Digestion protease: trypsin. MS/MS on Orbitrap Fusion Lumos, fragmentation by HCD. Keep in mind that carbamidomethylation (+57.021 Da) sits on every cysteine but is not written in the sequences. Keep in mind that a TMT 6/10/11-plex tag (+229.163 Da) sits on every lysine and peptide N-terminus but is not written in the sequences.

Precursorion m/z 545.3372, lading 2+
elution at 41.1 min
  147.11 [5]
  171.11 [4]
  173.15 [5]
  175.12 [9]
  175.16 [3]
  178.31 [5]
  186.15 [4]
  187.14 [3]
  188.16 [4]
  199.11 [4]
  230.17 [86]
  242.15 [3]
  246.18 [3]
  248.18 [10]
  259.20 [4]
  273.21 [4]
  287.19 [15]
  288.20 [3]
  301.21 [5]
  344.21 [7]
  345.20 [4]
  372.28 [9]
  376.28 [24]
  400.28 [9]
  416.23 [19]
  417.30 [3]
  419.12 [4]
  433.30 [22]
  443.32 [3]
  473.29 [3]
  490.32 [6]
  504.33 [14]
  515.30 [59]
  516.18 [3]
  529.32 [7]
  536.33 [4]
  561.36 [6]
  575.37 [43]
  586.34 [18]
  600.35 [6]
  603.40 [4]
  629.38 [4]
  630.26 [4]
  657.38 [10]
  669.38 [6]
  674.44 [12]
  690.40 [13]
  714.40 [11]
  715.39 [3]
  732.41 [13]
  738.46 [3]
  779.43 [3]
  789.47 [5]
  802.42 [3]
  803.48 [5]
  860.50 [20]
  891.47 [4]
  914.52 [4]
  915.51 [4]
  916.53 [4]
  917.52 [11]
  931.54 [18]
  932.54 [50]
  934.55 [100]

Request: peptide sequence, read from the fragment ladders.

For the precursor at m/z 545.3372 in charge state 2+, the neutral mass is 1088.660 Da.

y series, read from the C-terminus, beginning at water plus a proton (19.018):
y1 376.28: +357.26 = K(+229.16)
y2 433.30: +57.02 = G
y3 504.33: +71.03 = A
y4 575.37: +71.04 = A
y5 690.40: +115.03 = D
y6 803.48: +113.08 = L/I
Going from the last y ion to the whole peptide (MH+): 286.19 = G with the terminal +229.16

From a start of one proton (1.007), the b ions read from the N-terminal end:
b1 287.19: +286.18 = G with the terminal +229.16
b2 400.28: +113.09 = L/I
b3 515.30: +115.02 = D
b4 586.34: +71.04 = A
b5 657.38: +71.04 = A
b6 714.40: +57.02 = G
Mass difference, last b ion to MH+ minus H2O: 357.26 = K(+229.16)

Peptide: GLDAAGK | calculated mass: 1088.660 Da. The mass differences alone cannot distinguish L from I.

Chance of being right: 0.99
Annotated peaks: 230.17 = whole tag, 259.20 = a1, 287.19 = b1, 372.28 = a2, 376.28 = y1, 400.28 = b2, 433.30 = y2, 504.33 = y3, 515.30 = b3, 536.33 = p-H2O++, 575.37 = y4, 586.34 = b4, 629.38 = a5, 657.38 = b5, 690.40 = y5, 714.40 = b6, 803.48 = y6